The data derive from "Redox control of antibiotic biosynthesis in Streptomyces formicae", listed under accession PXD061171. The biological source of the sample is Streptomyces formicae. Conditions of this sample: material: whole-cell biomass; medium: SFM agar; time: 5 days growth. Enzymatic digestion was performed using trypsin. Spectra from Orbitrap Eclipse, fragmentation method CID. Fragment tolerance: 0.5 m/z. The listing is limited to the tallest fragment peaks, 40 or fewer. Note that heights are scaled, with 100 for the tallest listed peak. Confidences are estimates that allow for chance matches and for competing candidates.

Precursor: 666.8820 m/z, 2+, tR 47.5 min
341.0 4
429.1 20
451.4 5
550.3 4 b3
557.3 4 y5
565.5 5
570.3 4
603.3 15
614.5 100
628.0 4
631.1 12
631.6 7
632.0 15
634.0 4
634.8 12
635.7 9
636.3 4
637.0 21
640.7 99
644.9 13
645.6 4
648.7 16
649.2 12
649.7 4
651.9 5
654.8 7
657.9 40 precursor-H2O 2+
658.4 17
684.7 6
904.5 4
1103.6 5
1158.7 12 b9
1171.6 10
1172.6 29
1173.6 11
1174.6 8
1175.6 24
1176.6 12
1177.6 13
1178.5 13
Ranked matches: {"(tmtpro)-GTSLLGTSHR": 0.40, "something unlisted": 0.60}